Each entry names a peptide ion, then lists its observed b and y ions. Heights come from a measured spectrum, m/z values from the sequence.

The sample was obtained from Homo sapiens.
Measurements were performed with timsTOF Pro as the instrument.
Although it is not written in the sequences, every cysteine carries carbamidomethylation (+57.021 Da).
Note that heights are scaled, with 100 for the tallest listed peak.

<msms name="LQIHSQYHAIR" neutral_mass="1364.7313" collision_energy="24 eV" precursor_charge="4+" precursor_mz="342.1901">
<mz>248.653 288.203 330.185 355.234 359.240 437.730 496.299 506.260 659.362 787.421 874.453</mz>
<intensity>73 72 75 55 100 52 67 72 67 40 12</intensity>
<label>"y4++" "y2" "y5++" "b3" "y3" "y7++" "y4" "y8++" "y5" "y6" "y7"</label>
</msms>

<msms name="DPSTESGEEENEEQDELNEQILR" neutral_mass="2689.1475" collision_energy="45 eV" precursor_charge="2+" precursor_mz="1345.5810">
<mz>213.087 288.203 401.287 529.346 530.209 617.241 658.388 772.431 803.305 885.515 932.348 1014.558 1061.391 1175.433</mz>
<intensity>100 48 60 28 56 45 36 42 44 49 66 29 51 33</intensity>
<label>"b2" "y2" "y3" "y4" "b5" "b6" "y5" "y6" "b8" "y7" "b9" "y8" "b10" "b11"</label>
</msms>

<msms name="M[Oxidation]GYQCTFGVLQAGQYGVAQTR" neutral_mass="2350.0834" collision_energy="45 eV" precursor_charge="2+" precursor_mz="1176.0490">
<mz>276.167 368.127 404.225 475.262 496.186 574.331 631.352 656.217 757.264 794.416 904.333 922.474 961.354 979.496 1050.533 1060.423 1173.507 1178.591 1291.675 1301.565 1372.602 1390.744 1447.765 1557.682 1594.834</mz>
<intensity>64 92 72 94 100 62 51 74 27 89 44 36 15 83 28 49 74 33 56 13 28 72 27 45 44</intensity>
<label>"y2" "b3" "y3" "y4" "b4" "y5" "y6" "b5" "b6" "y7" "b7" "y8" "b8" "y9" "y10" "b9" "b10" "y11" "y12" "b11" "b12" "y13" "y14" "b14" "y15"</label>
</msms>

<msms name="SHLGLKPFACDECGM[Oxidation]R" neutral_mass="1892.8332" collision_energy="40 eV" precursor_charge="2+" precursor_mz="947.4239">
<mz>338.182 395.204 508.288 539.206 636.383 668.249 733.436 943.307 1014.344 1161.412 1258.465</mz>
<intensity>51 60 100 27 43 41 37 17 21 14 22</intensity>
<label>"b3" "b4" "b5" "y4" "b6" "y5" "b7" "y7" "y8" "y9" "y10"</label>
</msms>

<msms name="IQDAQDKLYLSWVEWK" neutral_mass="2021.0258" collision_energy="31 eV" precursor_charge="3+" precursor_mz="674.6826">
<mz>242.150 333.192 357.177 374.195 456.743 462.235 474.253 538.275 561.303 594.817 612.327 671.299 733.888 747.382 780.906 799.394 833.435 834.414 890.949 912.479 947.499 954.978 1075.542 1110.562 1188.626 1223.646</mz>
<intensity>59 77 65 99 81 83 87 58 27 41 100 24 66 11 43 56 63 72 63 53 52 63 47 67 11 10</intensity>
<label>"b2" "y2" "b3" "y5++" "b8++" "y3" "y7++" "b9++" "y4" "b10++" "y9++" "b6" "y11++" "y5" "b13++" "b7" "y13++" "y6" "y14++" "b8" "y7" "y15++" "b9" "y8" "b10" "y9"</label>
</msms>

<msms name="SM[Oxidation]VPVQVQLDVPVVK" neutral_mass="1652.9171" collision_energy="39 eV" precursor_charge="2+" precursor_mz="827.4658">
<mz>235.075 246.181 334.143 345.250 431.196 442.302 530.264 541.371 656.398 658.323 757.391 769.482 885.450 897.540 996.609 1113.561 1124.667 1212.629 1223.736 1320.789 1419.857</mz>
<intensity>44 25 41 13 19 100 75 28 21 24 21 21 8 27 34 16 19 18 19 15 10</intensity>
<label>"b2" "y2" "b3" "y3" "b4" "y4" "b5" "y5" "y6" "b6" "b7" "y7" "b8" "y8" "y9" "b10" "y10" "b11" "y11" "y12" "y13"</label>
</msms>

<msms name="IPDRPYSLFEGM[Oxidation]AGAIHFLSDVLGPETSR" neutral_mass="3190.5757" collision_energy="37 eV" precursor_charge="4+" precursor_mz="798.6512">
<mz>295.151 323.661 363.199 492.241 589.294 646.315 742.388 759.400 829.420 849.944 858.468 942.504 1009.993 1052.012 1060.527 1089.573 1125.547 1167.565 1275.637</mz>
<intensity>100 51 42 39 40 71 30 49 10 55 44 26 69 41 9 9 20 41 43</intensity>
<label>"y5++" "y6++" "y3" "y4" "y5" "y6" "b6" "y7" "b7" "y16++" "y8" "b8" "b18++" "y20++" "y10" "b9" "y21++" "b21++" "b11"</label>
</msms>

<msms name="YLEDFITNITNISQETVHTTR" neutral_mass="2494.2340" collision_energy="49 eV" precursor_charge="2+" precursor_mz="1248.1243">
<mz>377.214 514.273 613.342 668.293 843.432 1058.522 1109.551 1386.697</mz>
<intensity>82 53 72 93 67 65 100 87</intensity>
<label>"y3" "y4" "y5" "b5" "y7" "y9" "b9" "y12"</label>
</msms>

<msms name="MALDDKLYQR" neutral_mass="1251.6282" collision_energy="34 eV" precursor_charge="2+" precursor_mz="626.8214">
<mz>303.178 316.169 431.196 466.241 579.325 674.318 707.420 787.402 822.447 937.474 950.465 1050.558 1121.595</mz>
<intensity>88 41 9 100 64 45 51 46 88 83 11 40 42</intensity>
<label>"y2" "b3" "b4" "y3" "y4" "b6" "y5" "b7" "y6" "y7" "b8" "y8" "y9"</label>
</msms>

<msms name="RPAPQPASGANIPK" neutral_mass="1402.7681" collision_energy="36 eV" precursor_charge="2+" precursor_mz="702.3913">
<mz>244.166 357.250 471.293 550.310 718.399 854.473 933.490 1047.533 1160.617</mz>
<intensity>49 31 22 60 82 100 46 22 39</intensity>
<label>"y2" "y3" "y4" "b5" "b7" "y9" "b10" "b11" "b12"</label>
</msms>

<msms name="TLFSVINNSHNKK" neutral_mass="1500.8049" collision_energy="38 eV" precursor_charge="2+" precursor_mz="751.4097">
<mz>362.207 449.239 526.310 613.342 661.392 841.427 954.512 1053.580 1140.612 1287.680</mz>
<intensity>74 65 85 64 32 77 99 62 76 100</intensity>
<label>"b3" "b4" "y4" "y5" "b6" "y7" "y8" "y9" "y10" "y11"</label>
</msms>

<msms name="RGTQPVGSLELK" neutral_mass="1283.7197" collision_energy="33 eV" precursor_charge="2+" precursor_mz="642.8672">
<mz>260.197 389.239 443.236 502.324 540.289 589.356 639.357 646.377 696.379 745.445 783.411 842.498 896.495 1025.537 1128.626 1138.621</mz>
<intensity>100 65 65 34 46 8 48 44 52 47 51 22 76 44 23 31</intensity>
<label>"y2" "y3" "b4" "y4" "b5" "y5" "b6" "y6" "b7" "y7" "b8" "y8" "b9" "b10" "y11" "b11"</label>
</msms>

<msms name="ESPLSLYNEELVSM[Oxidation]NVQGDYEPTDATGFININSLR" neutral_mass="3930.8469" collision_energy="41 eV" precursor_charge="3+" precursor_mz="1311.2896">
<mz>288.203 375.235 427.219 489.278 514.251 567.817 602.362 603.336 627.335 716.405 759.899 790.398 824.420 829.489 904.441 905.952 976.557 991.976 1033.484 1033.579 1056.006 1105.540 1134.627 1162.526 1162.561 1205.664 1236.079 1275.610 1279.595 1320.691 1329.129 1374.679 1385.671 1450.193 1461.711 1518.791</mz>
<intensity>33 37 29 40 32 26 23 50 19 61 100 17 14 33 9 19 8 26 21 27 37 8 5 19 13 4 24 10 74 4 9 27 11 20 4 11</intensity>
<label>"y2" "y3" "b4" "y4" "b5" "y10++" "y5" "y11++" "b6" "y6" "y14++" "b7" "y15++" "y7" "b8" "y16++" "y8" "y18++" "b9" "y9" "y19++" "y20++" "y10" "b10" "y21++" "y11" "y22++" "b11" "y23++" "y12" "y24++" "b12" "y25++" "y26++" "b13" "y14"</label>
</msms>